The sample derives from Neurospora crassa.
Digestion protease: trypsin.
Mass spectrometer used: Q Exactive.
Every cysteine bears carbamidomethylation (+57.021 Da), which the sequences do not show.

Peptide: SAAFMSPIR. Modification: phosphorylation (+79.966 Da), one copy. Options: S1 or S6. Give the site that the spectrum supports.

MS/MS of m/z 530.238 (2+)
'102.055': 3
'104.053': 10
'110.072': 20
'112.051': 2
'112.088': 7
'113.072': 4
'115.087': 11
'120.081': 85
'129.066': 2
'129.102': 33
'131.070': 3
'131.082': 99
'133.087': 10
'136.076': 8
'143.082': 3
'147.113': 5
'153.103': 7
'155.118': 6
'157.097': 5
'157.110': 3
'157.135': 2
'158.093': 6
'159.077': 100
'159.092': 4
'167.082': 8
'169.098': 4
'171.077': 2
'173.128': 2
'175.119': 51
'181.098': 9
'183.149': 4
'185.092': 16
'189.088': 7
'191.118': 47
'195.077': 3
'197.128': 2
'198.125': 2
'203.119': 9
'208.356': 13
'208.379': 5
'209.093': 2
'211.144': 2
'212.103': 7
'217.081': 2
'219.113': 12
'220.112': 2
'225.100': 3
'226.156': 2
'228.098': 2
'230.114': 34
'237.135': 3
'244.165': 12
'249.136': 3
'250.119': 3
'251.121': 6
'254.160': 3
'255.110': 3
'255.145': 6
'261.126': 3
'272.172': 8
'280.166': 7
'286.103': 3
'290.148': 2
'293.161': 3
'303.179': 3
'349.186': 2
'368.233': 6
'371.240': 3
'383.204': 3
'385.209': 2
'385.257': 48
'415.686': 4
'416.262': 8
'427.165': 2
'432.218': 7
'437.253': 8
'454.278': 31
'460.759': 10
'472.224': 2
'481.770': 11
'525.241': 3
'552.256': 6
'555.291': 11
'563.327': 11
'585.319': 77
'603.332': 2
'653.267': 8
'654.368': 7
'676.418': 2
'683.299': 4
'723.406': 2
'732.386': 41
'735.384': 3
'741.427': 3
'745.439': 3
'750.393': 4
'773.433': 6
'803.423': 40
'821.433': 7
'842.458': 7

Assigned site S6: SAAFMS(+79.97)PIR. Judged by b2 at 159.077, b3 at 230.114 and y4 at 552.256, the fit is to S6 and not to S1.

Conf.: 0.99
Annotation:
159.08  b2
131.08  a2
120.08  imm(F)
585.32  y5-H3PO4
175.12  y1
385.26  y3
191.12  int. AF-CO
732.39  y6-H3PO4
803.42  y7-H3PO4
230.11  b3
454.28  y4-H3PO4
219.11  int. AF
115.09  int. AA-CO
104.05  imm(M)
112.09  imm(R-NH3)
212.10  b3-H2O
552.26  y4
368.23  y3-NH3
158.09  y1-NH3
183.15  int. PI-CO
415.69  y6^2
683.30  y5
293.16  y5-H3PO4^2
143.08  int. AA
157.11  y1-H2O
211.14  int. PI